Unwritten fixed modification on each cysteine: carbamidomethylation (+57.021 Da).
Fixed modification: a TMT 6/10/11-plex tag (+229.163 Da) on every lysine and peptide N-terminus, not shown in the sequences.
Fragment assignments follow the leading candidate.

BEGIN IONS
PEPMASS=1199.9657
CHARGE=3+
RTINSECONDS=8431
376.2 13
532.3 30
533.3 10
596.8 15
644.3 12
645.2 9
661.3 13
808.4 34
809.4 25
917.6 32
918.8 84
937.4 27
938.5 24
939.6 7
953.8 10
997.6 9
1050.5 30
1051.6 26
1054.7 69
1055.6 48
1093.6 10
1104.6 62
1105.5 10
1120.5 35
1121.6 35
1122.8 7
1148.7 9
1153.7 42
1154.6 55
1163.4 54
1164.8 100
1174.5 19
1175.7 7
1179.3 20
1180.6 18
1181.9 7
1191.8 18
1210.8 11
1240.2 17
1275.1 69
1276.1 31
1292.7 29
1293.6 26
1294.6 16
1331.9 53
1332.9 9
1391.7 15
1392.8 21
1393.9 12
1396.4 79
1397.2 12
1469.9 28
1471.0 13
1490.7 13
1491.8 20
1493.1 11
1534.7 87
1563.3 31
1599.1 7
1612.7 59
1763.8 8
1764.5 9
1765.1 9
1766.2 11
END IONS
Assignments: 376.2 (y1 +K) | 532.3 (y3 +GV) | 661.3 (y4 +E) | 808.4 (y5 +F) | 937.4 (y6 +E) | 1050.5 (y7 +L) | 1292.7 (y9 +LE) | 1391.7 (y10 +V) | 1490.7 (y11 +V) | 1763.8 (y14 +ASD) | 644.3 (b4) | 1120.5 (b8) | 596.8 (b9 2+ +A) | 917.6 (b15 2+) | 953.8 (b16 2+ +A) | 1054.7 (b18 2+ +SD) | 1153.7 (b20 2+ +VV) | 1275.1 (b22 2+ +LE) | 1174.5 (b9-NH3) | 533.3 (y3 isotope) | 1293.6 (y9 isotope)
Suggested sequence: NRGSVTYIAPPGNYDASDVVLELEFEGVK, probability 0.99
PTMs: only the fixed ones; Error: -0.4 ppm; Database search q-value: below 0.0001; Protein: V-type proton ATPase catalytic subunit A (Atp6v1a, P50516); Species: Mus musculus; Measured neutral mass: 3596.875 Da; Residues the ladder does not order: N1-S4, V5-I8, P10-D15, S17-D18, L21-E22, G27-V28

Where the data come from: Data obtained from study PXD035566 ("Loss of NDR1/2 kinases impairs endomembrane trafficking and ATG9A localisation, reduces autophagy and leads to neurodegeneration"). Biological source: Mus musculus. Conditions of this sample: strain: C57BL/6J background; material: hippocampus; time: postnatal day 20; extract: total proteome (phospho-enrichment flow-through), high-pH reversed-phase fraction; tmt mix: 5 control and 5 Ndr1/2 double knockout hippocampi; fraction: high-pH fraction 4. The protease here was trypsin. The measurements used Orbitrap Eclipse as the mass spectrometer and CID for fragmentation. Fragment tolerance: 0.5 m/z.